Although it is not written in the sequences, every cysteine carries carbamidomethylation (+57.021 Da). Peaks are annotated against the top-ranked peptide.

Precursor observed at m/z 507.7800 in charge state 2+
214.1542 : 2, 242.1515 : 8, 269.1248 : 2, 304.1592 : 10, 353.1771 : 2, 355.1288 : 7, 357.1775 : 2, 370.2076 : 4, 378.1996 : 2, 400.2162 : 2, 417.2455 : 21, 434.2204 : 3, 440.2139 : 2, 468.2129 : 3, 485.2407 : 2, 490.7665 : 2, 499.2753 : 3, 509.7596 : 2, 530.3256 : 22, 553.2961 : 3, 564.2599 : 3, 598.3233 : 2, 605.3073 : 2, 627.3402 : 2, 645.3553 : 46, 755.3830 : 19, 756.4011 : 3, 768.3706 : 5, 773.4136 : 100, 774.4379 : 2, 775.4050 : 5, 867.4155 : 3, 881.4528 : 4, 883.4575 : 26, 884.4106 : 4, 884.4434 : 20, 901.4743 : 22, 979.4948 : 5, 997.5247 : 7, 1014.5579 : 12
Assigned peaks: 214.1542 -> a2 | 242.1515 -> b2 | 304.1592 -> y2 | 353.1771 -> b3-NH3 | 357.1775 -> QDL internal | 370.2076 -> b3 | 378.1996 -> y6-H2O^2 | 400.2162 -> y3-NH3 | 417.2455 -> y3 | 468.2129 -> b4-NH3 | 485.2407 -> b4 | 499.2753 -> p-NH3^2 | 530.3256 -> y4 | 598.3233 -> b5 | 627.3402 -> y5-H2O | 645.3553 -> y5 | 756.4011 -> y6-NH3 | 773.4136 -> y6 | 883.4575 -> y7-H2O | 884.4434 -> y7-NH3 | 901.4743 -> y7 | 1014.5579 -> p
Potential peptides:
1) LQQDLLER 0.99
Modifications: none | Elemental formula: C43H75N13O15 | Explained intensity: 80% | Order taken from the database: E7-R8

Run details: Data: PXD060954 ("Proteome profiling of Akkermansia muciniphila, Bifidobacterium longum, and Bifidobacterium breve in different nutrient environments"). Sample source (organism): Akkermansia muciniphila ATCC BAA-835. Sample details: strain: ATCC BAA-835; treatment: monoculture; medium: BHI base medium; material: cell pellet; time: 24 h. Digestion protease: trypsin. The mass spectrometer used for acquisition was timsTOF Pro.